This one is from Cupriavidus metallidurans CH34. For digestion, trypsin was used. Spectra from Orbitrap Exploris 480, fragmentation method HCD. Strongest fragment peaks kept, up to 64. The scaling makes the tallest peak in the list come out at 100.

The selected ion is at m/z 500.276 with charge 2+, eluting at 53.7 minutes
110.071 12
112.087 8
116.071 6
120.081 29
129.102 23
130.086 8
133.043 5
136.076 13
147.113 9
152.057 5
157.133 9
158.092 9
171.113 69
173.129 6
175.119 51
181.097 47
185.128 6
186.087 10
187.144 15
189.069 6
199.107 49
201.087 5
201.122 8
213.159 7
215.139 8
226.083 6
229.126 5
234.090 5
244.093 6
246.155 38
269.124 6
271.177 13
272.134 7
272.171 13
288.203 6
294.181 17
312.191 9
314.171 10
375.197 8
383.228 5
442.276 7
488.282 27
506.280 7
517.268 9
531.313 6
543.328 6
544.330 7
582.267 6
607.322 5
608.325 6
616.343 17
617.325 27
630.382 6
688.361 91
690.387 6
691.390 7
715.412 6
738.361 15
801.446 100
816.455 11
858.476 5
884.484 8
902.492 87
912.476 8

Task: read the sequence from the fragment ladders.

Converting the precursor at m/z 500.276 (2+) to neutral mass gives 998.537 Da.

y fragments, read from the C-terminus, starting with one water and one proton (19.018):
y1 175.119: +156.101 = R
y2 246.155: +71.036 = A
y3 375.197: +129.042 = E
y4 488.282: +113.085 = L/I
y5 617.325: +129.043 = E
y6 688.361: +71.036 = A
y7 801.446: +113.085 = L/I
y8 902.492: +101.046 = T
Remaining mass between the last y ion and MH+: 97.05 = P

b ladder, starting at 1.007 for a proton, read from the N-terminus:
b2 199.107: +198.100 = a gap that could be P + T
b3 312.191: +113.084 = L/I
b4 383.228: +71.037 = A

We match the spectrum to PTLAELEAR, calculated mass 998.540 Da. Caveat: nothing in these steps tells L from I.

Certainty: 99%
Peak assignments:
* 175.12 = y1
* 246.16 = y2
* 375.20 = y3
* 488.28 = y4
* 617.33 = y5
* 688.36 = y6
* 801.45 = y7
* 902.49 = y8
* 199.11 = b2
* 312.19 = b3
* 383.23 = b4
* 158.09 = y1-NH3
* 229.13 = y2-NH3
* 884.48 = y8-H2O
* 181.10 = b2-H2O
* 294.18 = b3-H2O
* 171.11 = a2
* 157.13 = int. LA-CO
* 185.13 = int. LA
* 187.14 = int. TL-CO
* 201.09 = int. AE
* 215.14 = int. TL
* 314.17 = int. LAE
* 112.09 = immonium R-NH3